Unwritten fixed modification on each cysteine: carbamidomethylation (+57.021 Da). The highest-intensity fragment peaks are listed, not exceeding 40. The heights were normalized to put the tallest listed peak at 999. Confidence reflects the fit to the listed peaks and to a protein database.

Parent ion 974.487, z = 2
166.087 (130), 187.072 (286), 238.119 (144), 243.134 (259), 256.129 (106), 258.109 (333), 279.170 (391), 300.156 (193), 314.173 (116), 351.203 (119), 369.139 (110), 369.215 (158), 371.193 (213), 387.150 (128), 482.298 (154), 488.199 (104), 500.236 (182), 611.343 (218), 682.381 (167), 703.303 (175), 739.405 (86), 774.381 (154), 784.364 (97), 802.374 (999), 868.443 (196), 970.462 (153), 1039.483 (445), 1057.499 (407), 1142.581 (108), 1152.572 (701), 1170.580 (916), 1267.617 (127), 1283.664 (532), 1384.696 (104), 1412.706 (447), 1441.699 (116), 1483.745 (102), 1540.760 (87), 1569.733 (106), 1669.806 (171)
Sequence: KWEGSDVPASIIEAGELF
ID confidence: confident
Alternatives: none
Modifications: none
Formula: C89H134N20O29
Cleavages seen: 11 of 17
Source protein: PRO22 (pro22, A0A8S8ZZ05)
Measured neutral mass: 1946.959 Da
Peak annotations: 166.09: y1, 279.17: y2, 703.30: b6, 802.37: b7, 970.46: b9, 1057.50: b10, 1170.58: b11, 1283.66: b12, 1412.71: b13, 1483.75: b14, 1540.76: b15, 1669.81: b16, 784.36: b7-H2O, 1039.48: b10-H2O, 1152.57: b11-H2O, 774.38: a7, 1142.58: a11, 187.07: internal EG, 238.12: internal PAS-H2O, 243.13: internal IE, 256.13: internal PAS, 258.11: internal EAG, 300.16: internal GEL, 314.17: internal IEA, 369.22: internal PASI, 371.19: internal IEAG, 387.15: internal EAGE, 482.30: internal PASII, 611.34: internal PASIIE

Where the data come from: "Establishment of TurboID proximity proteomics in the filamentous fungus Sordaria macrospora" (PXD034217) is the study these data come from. Species of origin: Sordaria macrospora. The sample: material: mycelium; medium: Sordaria Westergaard's medium with 50 nM biotin and 40 mg/L arginine; time: 4 days growth; treatment: biotin boost 10 µM, 30 min; extract: biotin affinity purification (Strep-Tactin). Protease: trypsin. Note that the instrument was Q Exactive HF. Charge deconvolution was applied to those fragments whose charge was readable.